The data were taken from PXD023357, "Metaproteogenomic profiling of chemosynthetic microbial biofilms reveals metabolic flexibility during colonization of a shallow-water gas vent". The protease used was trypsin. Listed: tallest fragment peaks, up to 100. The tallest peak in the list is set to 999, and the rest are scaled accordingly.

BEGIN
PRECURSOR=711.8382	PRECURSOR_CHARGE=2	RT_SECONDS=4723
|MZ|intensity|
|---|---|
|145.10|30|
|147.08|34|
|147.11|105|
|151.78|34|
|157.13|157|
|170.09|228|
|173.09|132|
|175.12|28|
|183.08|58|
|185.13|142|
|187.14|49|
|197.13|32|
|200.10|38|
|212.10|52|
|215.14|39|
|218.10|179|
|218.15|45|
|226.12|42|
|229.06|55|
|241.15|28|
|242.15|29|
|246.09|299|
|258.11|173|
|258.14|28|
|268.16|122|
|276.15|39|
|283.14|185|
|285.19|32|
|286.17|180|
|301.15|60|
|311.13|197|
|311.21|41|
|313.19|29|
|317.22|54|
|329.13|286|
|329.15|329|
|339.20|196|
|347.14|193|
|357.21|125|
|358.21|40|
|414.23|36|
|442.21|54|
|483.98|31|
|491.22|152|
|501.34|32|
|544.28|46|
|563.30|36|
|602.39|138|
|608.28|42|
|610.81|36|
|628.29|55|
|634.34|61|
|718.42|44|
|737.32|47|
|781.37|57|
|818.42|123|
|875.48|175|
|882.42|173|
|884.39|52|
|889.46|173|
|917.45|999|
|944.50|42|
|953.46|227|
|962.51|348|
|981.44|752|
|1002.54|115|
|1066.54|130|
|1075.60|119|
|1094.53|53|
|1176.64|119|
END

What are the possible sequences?
EAGAIPFETM[Oxidation]ANR
Certainty: high

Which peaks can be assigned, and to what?
173.09 [a2], 175.12 [y1], 183.08 [b2-H2O], 200.10 [internal AGA], 242.15 [internal GAI], 258.11 [b3], 301.15 [a4], 311.13 [b4-H2O], 313.19 [internal AGAI], 329.15 [b4], 339.20 [internal GAIP], 491.22 [y8++], 544.28 [y5-CH4SO], 608.28 [y5], 737.32 [y6], 884.39 [y7], 917.45 [y8-CH4SO], 981.44 [y8], 1094.53 [y9]

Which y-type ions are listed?
y1, y5, y6, y7, y8 and y9.